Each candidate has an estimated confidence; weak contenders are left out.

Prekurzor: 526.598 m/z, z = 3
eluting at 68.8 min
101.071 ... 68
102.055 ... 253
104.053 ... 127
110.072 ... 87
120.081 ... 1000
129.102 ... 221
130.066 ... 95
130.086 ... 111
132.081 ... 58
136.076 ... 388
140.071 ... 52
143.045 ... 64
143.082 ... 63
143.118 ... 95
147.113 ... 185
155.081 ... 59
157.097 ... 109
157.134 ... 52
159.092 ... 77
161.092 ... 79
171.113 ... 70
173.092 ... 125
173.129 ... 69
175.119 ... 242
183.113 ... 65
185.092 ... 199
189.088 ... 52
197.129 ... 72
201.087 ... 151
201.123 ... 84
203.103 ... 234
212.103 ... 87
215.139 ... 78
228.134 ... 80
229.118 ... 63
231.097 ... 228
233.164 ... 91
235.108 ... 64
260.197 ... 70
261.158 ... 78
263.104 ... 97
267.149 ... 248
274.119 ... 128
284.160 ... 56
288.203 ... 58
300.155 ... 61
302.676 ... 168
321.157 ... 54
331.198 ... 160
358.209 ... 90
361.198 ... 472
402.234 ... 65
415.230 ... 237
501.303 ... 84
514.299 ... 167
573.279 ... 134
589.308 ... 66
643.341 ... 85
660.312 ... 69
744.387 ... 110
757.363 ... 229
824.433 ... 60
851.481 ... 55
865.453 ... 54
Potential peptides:
1. TEFDVELTEVGPNK [99%]
Modifications: none; Backbone bonds with an ion: 8 of 13; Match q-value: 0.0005; Observed mass: 1576.772 Da; Order not fixed by the main ion series: T1-E2, F3-L7
Peak labels: 102.055: E immonium, 120.081: F immonium, 129.102: y1-H2O, 130.086: y1-NH3, 147.113: y1, 203.103: a2, 231.097: b2, 261.158: y2, 358.209: y3, 415.230: y4, 514.299: y5, 643.341: y6, 744.387: y7

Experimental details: Sample conditions: organism: mouse gut metagenome; material: faeces. Proteins were digested with trypsin. Fragment spectra were generated by HCD and measured on Q Exactive HF.